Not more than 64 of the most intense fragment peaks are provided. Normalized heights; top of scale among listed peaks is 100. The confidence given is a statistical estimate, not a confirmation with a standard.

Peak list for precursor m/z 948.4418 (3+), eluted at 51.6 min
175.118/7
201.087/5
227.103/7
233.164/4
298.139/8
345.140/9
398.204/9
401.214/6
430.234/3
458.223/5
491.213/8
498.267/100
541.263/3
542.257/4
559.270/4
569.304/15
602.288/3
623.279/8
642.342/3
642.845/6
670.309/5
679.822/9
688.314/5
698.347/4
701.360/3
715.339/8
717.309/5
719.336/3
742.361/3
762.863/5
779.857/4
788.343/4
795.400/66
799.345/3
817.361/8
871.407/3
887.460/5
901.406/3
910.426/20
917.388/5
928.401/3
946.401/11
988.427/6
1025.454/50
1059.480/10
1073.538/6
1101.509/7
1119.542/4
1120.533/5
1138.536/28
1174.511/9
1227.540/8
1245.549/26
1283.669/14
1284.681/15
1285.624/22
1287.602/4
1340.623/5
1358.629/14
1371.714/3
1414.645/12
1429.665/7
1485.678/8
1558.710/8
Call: TDQLTEEELDALAEFLDDPEAPPER
Chance of being right: 99%
Calculated monoisotopic mass: 2842.3032 Da; Precursor mass error: +0.1 ppm; Backbone bonds with an ion: 21 of 24; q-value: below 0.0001; Measured neutral mass: 2842.304 Da; Stretches of unproven order: T1-Q3, P23-E24
What each peak is: 175.12 -> y1; 401.21 -> y3; 498.27 -> y4; 569.30 -> y5; 698.35 -> y6; 795.40 -> y7; 398.20 -> y7^2; 910.43 -> y8; 1025.45 -> y9; 1138.54 -> y10; 1414.65 -> y12; 1485.68 -> y13; 345.14 -> b3; 458.22 -> b4; 559.27 -> b5; 688.31 -> b6; 817.36 -> b7; 946.40 -> b8; 1059.48 -> b9; 1174.51 -> b10; 1245.55 -> b11; 1358.63 -> b12; 1429.67 -> b13; 1558.71 -> b14; 1120.53 -> y10-18; 541.26 -> b5-18; 670.31 -> b6-18; 799.35 -> b7-18; 1227.54 -> b11-18; 1340.62 -> b12-18; 201.09 -> int. AE; 227.10 -> int. PE; 298.14 -> int. PEA; 491.21 -> int. FLDD

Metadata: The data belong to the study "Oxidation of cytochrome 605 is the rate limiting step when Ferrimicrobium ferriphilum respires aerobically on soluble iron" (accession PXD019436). In terms of species, the sample is from Ferrimicrobium acidiphilum DSM 19497. Sample details: strain: DSM 19497; material: cells. The protein sample was treated with trypsin for digestion. Precursors were fragmented using HCD; instrument: Orbitrap Fusion.